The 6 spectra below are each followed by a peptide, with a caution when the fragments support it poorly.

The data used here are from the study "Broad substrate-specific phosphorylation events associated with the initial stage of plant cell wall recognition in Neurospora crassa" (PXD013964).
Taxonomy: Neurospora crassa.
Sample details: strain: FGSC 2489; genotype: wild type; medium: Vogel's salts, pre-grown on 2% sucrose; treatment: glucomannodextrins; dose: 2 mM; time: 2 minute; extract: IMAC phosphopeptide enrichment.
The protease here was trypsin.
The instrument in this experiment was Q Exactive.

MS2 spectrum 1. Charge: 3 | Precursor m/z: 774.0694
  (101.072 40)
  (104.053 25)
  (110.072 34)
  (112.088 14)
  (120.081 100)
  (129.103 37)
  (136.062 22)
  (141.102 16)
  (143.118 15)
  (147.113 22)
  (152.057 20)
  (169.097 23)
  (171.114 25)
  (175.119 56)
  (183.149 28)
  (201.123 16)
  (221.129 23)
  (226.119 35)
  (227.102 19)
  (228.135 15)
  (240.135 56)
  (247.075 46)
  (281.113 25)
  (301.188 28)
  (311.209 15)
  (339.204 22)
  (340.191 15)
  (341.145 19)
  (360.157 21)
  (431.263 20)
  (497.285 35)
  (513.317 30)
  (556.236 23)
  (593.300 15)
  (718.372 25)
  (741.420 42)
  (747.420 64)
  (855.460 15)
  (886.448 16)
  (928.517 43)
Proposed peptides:
- (pyro)-QTQFEIRPPPIPPRS(ph)PVAAR (prob. 0.60)
Annotation:
y(1) +R	175.12
y(5)	513.32
b(3) +(pyro)-QTQ	341.15
b(7)	886.45
b(15)-H3PO4++	855.46
precursor-H3PO4+++	741.42
int PVAA	339.20
immonium Q	101.07
immonium R-NH3	112.09
immonium F	120.08

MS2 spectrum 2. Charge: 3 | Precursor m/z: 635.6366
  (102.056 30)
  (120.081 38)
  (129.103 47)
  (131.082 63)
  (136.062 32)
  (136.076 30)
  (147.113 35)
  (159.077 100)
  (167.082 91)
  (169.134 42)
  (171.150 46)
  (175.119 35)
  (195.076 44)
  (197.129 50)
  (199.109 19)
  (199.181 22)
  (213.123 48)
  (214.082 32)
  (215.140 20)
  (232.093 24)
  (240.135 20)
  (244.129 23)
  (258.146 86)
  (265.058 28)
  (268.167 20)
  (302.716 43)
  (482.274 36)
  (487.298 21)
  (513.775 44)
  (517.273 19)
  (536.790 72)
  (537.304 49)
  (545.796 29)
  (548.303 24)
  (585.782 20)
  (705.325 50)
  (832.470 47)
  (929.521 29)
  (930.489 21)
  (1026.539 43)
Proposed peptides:
- SAVVGSLPS(ph)PPAS(ph)LPTHK (prob. 0.50)
- SAVVGS(ph)LPSPPAS(ph)LPTHK (prob. 0.25)
- SAVVGS(ph)LPS(ph)PPASLPTHK (prob. 0.10)
Annotation, taking the likeliest candidate:
y(1) +K	147.11
y(4) +PTH	482.27
b(2) +SA	159.08
b(3) +V	258.15
y(1)-H2O	129.10
y(8)-H3PO4	832.47
y(9)-H3PO4	929.52
b(3)-H2O	240.14
a(2)	131.08
int VGS	244.13

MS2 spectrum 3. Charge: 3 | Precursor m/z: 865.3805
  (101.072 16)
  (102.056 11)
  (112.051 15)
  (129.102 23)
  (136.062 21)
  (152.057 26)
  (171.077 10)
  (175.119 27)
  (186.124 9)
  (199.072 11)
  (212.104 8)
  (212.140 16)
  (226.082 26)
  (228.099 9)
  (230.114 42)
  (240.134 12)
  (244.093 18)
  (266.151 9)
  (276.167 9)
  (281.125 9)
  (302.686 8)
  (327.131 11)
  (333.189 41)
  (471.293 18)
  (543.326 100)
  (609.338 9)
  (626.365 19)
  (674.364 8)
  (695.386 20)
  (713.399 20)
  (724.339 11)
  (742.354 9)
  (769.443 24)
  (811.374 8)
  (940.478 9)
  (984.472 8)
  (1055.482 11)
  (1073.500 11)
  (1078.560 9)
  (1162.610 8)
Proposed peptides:
- ENTSGPRPYAQTGVS(ph)GTST(ph)PIGTR (prob. 0.70)
- ENTSGPRPYAQT(ph)GVSGTST(ph)PIGTR (prob. 0.10)
Annotation, taking the likeliest candidate:
y(1) +R	175.12
y(2) +T	276.17
y(3) +G	333.19
y(5) +PI	543.33
y(6) +T(ph)	724.34
y(7) +S	811.37
b(2) +EN	244.09
b(7)	742.35
b(10) +PYA	1073.50
y(6)-H3PO4	626.37
y(7)-H3PO4	713.40
b(2)-H2O	226.08
b(3)-H2O	327.13
b(10)-H2O	1055.48
a(1)	102.06
int QT-H2O	212.10
int QT	230.11
immonium Q	101.07

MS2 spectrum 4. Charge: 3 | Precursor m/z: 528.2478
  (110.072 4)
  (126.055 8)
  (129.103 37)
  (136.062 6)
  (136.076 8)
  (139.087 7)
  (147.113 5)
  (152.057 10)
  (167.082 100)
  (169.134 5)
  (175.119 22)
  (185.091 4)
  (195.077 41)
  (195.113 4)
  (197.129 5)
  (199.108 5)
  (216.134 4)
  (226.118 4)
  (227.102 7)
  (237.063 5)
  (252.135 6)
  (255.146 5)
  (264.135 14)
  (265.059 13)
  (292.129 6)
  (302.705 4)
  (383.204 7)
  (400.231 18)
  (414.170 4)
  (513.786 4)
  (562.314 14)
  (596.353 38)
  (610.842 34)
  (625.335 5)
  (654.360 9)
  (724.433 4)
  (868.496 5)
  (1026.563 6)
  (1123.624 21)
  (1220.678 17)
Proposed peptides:
- M(ox)MT(ph)PSAQPAQRLR (prob. 0.50)
- MM(ox)T(ph)PSAQPAQRLR (prob. 0.35)
Annotation, taking the likeliest candidate:
y(1) +R	175.12
y(7)	868.50
y(9) +SA	1026.56
y(9)++	513.79
y(10) +P	1123.62
y(10)++	562.31

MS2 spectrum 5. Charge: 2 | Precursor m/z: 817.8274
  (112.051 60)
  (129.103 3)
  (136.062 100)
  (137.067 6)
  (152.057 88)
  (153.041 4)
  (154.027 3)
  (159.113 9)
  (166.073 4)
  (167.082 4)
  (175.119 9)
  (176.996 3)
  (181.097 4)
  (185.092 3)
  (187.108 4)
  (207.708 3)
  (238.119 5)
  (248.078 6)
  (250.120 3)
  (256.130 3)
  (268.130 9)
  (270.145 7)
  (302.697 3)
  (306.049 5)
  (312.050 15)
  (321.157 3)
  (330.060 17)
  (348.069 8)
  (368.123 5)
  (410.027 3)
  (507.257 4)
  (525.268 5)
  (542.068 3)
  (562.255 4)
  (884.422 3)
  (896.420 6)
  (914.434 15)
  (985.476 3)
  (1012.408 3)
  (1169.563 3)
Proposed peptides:
- SVT(ph)PSAPSS(ph)VTNGDR (prob. 0.50)
- SVT(ph)PSAPS(ph)SVTNGDR (prob. 0.25)
- S(ph)VTPSAPSS(ph)VTNGDR (prob. 0.05)
Annotation, taking the likeliest candidate:
y(1) +R	175.12
y(5)	562.26
y(9)	1012.41
b(2) +SV	187.11
b(3) +T(ph)	368.12
y(9)-H3PO4	914.43
y(10)-H3PO4	985.48
y(12)-H3PO4	1169.56
b(3)-H3PO4	270.15
b(6)-H3PO4	525.27
a(2)	159.11

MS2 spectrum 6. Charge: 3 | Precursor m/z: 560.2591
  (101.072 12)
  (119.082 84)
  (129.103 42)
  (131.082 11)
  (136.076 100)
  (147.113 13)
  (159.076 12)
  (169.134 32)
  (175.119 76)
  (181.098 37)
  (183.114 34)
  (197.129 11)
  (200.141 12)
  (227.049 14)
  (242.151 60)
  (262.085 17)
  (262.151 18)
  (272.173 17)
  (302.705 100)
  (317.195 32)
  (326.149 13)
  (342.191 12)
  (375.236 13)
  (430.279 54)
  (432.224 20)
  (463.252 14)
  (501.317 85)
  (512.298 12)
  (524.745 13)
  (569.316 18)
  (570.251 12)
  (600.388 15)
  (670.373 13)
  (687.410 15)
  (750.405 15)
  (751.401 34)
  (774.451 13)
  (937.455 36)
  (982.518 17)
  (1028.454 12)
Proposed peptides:
- SKS(ph)QQS(ph)VSSVAIAAR (prob. 0.40)
- S(ph)KSQQS(ph)VSSVAIAAR (prob. 0.30)
- S(ph)KS(ph)QQSVSSVAIAAR (prob. 0.20)
Annotation, taking the likeliest candidate:
y(1) +R	175.12
y(3) +AA	317.20
y(4) +I	430.28
y(5) +A	501.32
y(6) +V	600.39
y(8) +SS	774.45
immonium Q	101.07